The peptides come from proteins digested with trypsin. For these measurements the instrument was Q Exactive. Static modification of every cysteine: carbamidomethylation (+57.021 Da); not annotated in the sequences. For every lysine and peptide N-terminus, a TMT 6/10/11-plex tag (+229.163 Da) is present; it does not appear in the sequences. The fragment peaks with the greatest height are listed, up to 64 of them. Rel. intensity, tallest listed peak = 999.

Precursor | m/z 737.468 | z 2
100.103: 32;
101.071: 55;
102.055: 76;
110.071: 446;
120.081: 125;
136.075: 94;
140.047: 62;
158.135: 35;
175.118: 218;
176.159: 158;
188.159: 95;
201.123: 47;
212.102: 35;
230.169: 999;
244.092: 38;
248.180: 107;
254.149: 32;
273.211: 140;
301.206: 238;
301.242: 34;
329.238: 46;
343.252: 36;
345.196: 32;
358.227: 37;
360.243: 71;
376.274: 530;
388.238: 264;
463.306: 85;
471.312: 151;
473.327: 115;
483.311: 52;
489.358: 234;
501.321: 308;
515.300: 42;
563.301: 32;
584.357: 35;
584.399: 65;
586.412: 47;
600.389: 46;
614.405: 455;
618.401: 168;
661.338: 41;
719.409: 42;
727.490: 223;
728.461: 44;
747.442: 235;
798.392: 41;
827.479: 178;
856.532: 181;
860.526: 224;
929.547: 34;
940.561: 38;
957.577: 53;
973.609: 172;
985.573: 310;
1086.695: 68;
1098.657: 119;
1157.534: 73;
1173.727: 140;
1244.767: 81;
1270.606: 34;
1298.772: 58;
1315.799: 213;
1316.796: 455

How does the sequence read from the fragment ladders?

Converting the precursor at m/z 737.468 (2+) to neutral mass gives 1472.921 Da.

Series: y; read from: C-terminus; start: water plus a proton (19.018):
y1 376.274: +357.256 = K(+229.16)
y2 489.358: +113.084 = L/I
y3 618.401: +129.043 = E
y4 747.442: +129.041 = E
y5 860.526: +113.084 = L/I
y6 973.609: +113.083 = L/I
y7 1086.695: +113.086 = L/I
y8 1173.727: +87.032 = S
Spacing between the final y ion and MH+: 300.20 = A with the terminal +229.16

b ladder, starting at 1.007 for a proton, read from the N-terminus:
b1 301.206: +300.199 = A with the terminal +229.16
b2 388.238: +87.032 = S
b3 501.321: +113.083 = L/I
b4 614.405: +113.084 = L/I
b5 727.490: +113.085 = L/I
b6 856.532: +129.042 = E
b7 985.573: +129.041 = E
b8 1098.657: +113.084 = L/I
What remains between the final b ion and the whole peptide (MH+, less water)? 357.26 = K(+229.16)

ASLLIEEIK, calculated mass 1472.922 Da, is the peptide that was matched. The steps do not tell L from I, so the letters chosen there are not shown by the ladders.

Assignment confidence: firm
Identified fragments:
- Imm-E, 102.055
- int. SL, 201.123
- intact tag, 230.169
- a1, 273.211
- b1, 301.206
- a2, 360.243
- y1, 376.274
- b2, 388.238
- a3, 473.327
- b3-H2O, 483.311
- y2, 489.358
- b3, 501.321
- a4, 586.412
- y3-H2O, 600.389
- b4, 614.405
- y3, 618.401
- b5, 727.490
- prec-H2O^2, 728.461
- y4, 747.442
- b6, 856.532
- y5, 860.526
- a7, 957.577
- y6, 973.609
- b7, 985.573
- y7, 1086.695
- b8, 1098.657
- y8, 1173.727